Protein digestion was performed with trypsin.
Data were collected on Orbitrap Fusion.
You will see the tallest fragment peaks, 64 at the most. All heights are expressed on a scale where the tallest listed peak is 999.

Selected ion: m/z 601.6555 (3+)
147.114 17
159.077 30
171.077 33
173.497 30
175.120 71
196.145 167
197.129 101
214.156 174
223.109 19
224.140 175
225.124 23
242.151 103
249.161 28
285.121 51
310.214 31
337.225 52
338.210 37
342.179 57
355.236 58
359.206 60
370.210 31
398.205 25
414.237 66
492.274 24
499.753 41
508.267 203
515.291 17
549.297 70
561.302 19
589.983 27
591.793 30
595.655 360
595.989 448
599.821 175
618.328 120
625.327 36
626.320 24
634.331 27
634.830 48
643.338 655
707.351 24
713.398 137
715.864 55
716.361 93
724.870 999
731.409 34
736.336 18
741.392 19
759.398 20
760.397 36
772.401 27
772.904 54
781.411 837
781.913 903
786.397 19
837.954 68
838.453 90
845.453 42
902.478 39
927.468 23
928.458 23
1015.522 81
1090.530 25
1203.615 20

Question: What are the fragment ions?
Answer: {"175.120": "y1+", "359.206": "y3+", "515.291": "y5+", "713.398": "y7+", "492.274": "y9++", "549.297": "y10++", "599.821": "y11++", "643.338": "y12++", "724.870": "y13++", "781.411": "y14++", "837.954": "y15++", "242.151": "b2+", "355.236": "b3+", "342.179": "y3-NH3+", "634.331": "y12-H2O++", "634.830": "y12-NH3++", "715.864": "y13-H2O++", "716.361": "y13-NH3++", "772.401": "y14-H2O++", "772.904": "y14-NH3++", "224.140": "b2-H2O+", "225.124": "b2-NH3+", "337.225": "b3-H2O+", "338.210": "b3-NH3+", "214.156": "a2+", "595.655": "precursor-H2O+++", "159.077": "internal-TG", "197.129": "internal-VP", "595.989": "precursor-H2O+++ M+1", "781.913": "y14++ M+1", "838.453": "y15++ M+1"}

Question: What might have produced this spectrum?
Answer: QLIYSTNNRPTGVPSR - 0.99

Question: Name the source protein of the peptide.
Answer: Immunoglobulin V-set domain-containing protein (A0A8D1T030), residues 102 to 117 (shared; other genes: 6).

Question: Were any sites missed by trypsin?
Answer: No missed sites.